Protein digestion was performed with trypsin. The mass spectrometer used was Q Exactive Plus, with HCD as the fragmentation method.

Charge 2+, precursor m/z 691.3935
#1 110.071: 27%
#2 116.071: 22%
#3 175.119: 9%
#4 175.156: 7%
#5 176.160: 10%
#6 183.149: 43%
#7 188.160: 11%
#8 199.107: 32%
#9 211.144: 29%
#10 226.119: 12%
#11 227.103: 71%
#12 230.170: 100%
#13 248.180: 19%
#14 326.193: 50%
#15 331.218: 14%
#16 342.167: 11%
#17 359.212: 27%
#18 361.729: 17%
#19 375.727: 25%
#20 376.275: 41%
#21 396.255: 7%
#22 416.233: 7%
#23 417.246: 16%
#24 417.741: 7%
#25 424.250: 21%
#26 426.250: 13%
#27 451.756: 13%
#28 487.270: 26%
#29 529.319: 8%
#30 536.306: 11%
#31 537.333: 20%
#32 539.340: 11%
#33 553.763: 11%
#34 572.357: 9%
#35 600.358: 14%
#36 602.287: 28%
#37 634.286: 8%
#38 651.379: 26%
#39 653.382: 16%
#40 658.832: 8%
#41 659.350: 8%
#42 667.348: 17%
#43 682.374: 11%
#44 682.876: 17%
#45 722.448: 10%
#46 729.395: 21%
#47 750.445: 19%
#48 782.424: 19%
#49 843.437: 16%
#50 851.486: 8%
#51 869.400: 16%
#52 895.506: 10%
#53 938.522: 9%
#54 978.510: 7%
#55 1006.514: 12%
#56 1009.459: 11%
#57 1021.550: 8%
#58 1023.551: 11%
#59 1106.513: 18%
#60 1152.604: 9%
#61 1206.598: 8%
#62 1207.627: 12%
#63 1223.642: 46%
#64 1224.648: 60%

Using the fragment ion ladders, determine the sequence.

With m/z 691.3935 and charge 2+, the precursor has a neutral mass of 1380.772 Da.

y ions: C-terminus first, starting mass water plus a proton (19.018):
y1 376.275: +357.257 = K(+229.16)
y2 539.340: +163.065 = Y
y3 653.382: +114.042 = N
y4 782.424: +129.042 = E
y5 895.506: +113.082 = L/I
Step from the final y ion to the whole peptide (MH+): 486.27 = possibly A + W, or E + Q, after taking off the terminal +229.16 (order not shown)

b series, read from the N-terminus, starting from a proton (1.007):
b1 359.212: +358.205 = E with the terminal +229.16
b2 487.270: +128.058 = Q
b3 600.358: +113.088 = L/I
b4 729.395: +129.037 = E
b5 843.437: +114.042 = N
b6 1006.514: +163.077 = Y
Interval from the last b ion to the full peptide (MH+ less H2O): 357.26 = K(+229.16)

Sequence matched: [TMT6plex]-EQIENYK[TMT6plex] (theoretical mass 1380.765 Da). The masses do not tell L from I, so that choice is not read from the ladders.

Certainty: 99%
Fragment annotation: cleaved tag = 230.170, y1 = 376.275, b1 = 359.212, b2 = 487.270, b4 = 729.395, y4 = 782.424, p-NH3++ = 682.876, b5 = 843.437, y3 = 653.382, a1 = 331.218, b3 = 600.358, b6 = 1006.514, y2 = 539.340, y5 = 895.506, a3 = 572.357, a6 = 978.510